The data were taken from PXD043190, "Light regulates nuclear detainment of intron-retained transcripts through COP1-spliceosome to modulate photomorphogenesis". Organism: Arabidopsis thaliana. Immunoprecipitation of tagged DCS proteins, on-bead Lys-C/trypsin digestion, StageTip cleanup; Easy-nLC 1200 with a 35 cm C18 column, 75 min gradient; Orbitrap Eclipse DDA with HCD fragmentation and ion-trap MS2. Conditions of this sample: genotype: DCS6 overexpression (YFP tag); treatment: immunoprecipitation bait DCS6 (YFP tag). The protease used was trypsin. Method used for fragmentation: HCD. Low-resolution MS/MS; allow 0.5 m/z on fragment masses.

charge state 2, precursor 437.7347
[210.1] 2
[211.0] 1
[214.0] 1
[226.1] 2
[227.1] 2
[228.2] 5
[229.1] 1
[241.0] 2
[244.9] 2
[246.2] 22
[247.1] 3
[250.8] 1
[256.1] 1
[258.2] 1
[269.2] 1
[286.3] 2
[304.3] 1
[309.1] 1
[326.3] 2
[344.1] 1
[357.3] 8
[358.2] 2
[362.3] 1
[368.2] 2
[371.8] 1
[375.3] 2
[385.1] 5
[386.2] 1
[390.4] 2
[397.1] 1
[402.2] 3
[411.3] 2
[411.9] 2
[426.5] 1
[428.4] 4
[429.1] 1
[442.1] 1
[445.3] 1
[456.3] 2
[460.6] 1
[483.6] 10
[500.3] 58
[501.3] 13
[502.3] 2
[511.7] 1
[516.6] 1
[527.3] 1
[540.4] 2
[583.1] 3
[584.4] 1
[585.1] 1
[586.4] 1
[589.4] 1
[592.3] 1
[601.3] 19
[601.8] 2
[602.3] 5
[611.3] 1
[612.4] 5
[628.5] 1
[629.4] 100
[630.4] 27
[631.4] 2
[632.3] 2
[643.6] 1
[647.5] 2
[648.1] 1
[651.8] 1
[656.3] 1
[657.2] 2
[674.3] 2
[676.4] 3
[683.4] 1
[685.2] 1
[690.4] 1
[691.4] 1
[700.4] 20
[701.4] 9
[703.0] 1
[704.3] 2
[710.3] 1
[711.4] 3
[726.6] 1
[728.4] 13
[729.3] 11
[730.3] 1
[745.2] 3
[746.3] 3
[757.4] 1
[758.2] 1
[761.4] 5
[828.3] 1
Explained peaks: 246.2 y2 +VK | 385.1 b3 +REV | 500.3 b4 +D | 629.4 b5 +E | 728.4 b6 +V | 228.2 y2-H2O | 612.4 b5-NH3 | 711.4 b6-NH3 | 357.3 a3 | 601.3 a5 | 700.4 y6-H2O or a6 | 386.2 b3 13C | 501.3 b4 13C | 630.4 b5 13C
Likeliest peptide: REVDEVK, weak